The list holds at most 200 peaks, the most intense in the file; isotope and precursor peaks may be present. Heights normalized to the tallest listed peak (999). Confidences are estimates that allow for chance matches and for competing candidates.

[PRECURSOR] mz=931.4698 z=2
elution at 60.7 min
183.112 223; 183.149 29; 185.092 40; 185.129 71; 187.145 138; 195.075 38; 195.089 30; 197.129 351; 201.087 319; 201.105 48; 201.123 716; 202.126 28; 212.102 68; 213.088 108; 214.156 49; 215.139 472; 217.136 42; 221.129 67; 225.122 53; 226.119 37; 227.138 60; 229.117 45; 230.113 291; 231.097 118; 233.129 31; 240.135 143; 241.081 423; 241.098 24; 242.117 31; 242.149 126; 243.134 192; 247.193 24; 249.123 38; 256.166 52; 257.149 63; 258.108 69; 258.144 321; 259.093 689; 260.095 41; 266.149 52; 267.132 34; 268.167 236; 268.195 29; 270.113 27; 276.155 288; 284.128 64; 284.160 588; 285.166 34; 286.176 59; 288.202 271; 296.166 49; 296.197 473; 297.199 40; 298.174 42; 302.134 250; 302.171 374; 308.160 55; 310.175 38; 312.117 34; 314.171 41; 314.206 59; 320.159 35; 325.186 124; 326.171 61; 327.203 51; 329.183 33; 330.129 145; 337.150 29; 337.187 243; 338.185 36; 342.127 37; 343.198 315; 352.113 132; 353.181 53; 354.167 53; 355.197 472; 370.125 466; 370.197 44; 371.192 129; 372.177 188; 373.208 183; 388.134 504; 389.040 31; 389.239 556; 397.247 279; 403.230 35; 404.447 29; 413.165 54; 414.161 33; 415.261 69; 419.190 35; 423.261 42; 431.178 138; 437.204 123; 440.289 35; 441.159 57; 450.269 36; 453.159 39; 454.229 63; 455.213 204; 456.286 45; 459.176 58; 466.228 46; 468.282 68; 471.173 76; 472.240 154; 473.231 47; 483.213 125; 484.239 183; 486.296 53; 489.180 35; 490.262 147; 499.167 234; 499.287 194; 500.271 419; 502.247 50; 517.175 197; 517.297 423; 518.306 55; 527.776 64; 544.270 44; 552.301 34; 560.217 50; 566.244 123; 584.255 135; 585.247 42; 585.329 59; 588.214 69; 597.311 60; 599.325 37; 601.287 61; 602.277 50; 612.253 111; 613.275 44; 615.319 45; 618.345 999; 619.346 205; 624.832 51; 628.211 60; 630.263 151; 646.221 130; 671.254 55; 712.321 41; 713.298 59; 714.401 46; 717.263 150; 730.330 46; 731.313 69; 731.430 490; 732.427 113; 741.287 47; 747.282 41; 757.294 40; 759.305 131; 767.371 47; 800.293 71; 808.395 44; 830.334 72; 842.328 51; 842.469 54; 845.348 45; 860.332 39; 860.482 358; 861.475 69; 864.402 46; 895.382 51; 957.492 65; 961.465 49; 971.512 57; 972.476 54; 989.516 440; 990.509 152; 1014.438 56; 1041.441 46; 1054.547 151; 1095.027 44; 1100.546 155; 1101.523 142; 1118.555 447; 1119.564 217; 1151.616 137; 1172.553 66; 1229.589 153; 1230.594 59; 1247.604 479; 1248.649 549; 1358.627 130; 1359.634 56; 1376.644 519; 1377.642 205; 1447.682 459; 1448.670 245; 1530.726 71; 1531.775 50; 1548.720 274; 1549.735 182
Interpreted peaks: 276.155 = y2 +EK; 389.239 = y3 +L; 517.297 = y4 +Q; 618.345 = y5 +T; 731.430 = y6 +L; 989.516 = y8 +EE; 1118.555 = y9 +E; 1247.604 = y10 +E; 1376.644 = y11 +E; 1447.682 = y12 +A; 1548.720 = y13 +T; 201.123 = b2 +LS; 314.206 = b3 +L; 486.296 = b5 +TA; 258.144 = y2-H2O; 499.287 = y4-H2O; 500.271 = y4-NH3; 714.401 = y6-NH3; 842.469 = y7-H2O; 971.512 = y8-H2O; 1100.546 = y9-H2O; 1101.523 = y9-NH3; 1229.589 = y10-H2O; 1358.627 = y11-H2O; 1530.726 = y13-H2O; 183.112 = b2-H2O; 296.197 = b3-H2O; 397.247 = b4-H2O; 468.282 = b5-H2O; 187.145 = LT-CO internal; 197.129 = LT-H2O internal; 201.087 = AE internal; 212.102 = TQ-H2O internal; 214.156 = QL-CO internal; 215.139 = LT internal; 225.122 = EL-H2O internal; 230.113 = TQ internal; 231.097 = EE-CO internal; 241.081 = EE-H2O internal; 242.149 = QL internal; 243.134 = EL internal; 259.093 = EE internal; 268.167 = LTA-H2O internal; 284.160 = SLT-H2O internal; 286.176 = LTA internal; 302.134 = TAE internal; 302.171 = SLT internal; 312.117 = AEE-H2O internal; 325.186 = LTQ-H2O internal; 330.129 = AEE internal; 343.198 = LTQ internal; 353.181 = QLE-H2O internal; 354.167 = EEL-H2O internal; 370.125 = EEE-H2O internal; 371.192 = QLE internal; 372.177 = EEL internal; 373.208 = SLTA internal; 388.134 = EEE internal; 431.178 = TAEE internal; 472.240 = ELTQ internal; 517.175 = EEEE internal; 202.126 = b2 isotope; 260.095 = EE internal isotope; 285.166 = SLT-H2O internal isotope; 297.199 = b3-H2O isotope; 619.346 = y5 isotope; 732.427 = y6 isotope; 1119.564 = y9 isotope; 1230.594 = y10-H2O isotope; 1359.634 = y11-H2O isotope; 1377.642 = y11 isotope; 1549.735 = y13 isotope
Call: LSLTAEEEEELTQLEK, 99%
Modified residues: none
Chemical formula: C79H132N18O33
Monoisotopic mass: 1860.9204 Da
Precursor error: +2.5 ppm
Explained intensity: 65%
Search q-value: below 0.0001
Organism: Leishmania mexicana
Precursor neutral mass: 1860.925 Da
Order not shown by the fragments: L1-S2, E15-K16

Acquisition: The analysed material came from Leishmania mexicana MHOM/GT/2001/U1103. Experimental condition: strain: MHOM/GT/2001/U1103 Cas9 T7; material: flagellar skeletons (axonemes) of promastigotes; genotype: parental (Cas9 T7); extract: detergent- and salt-insoluble flagellar skeleton fraction. Cleaved with trypsin. Spectra from Q Exactive, fragmentation method HCD.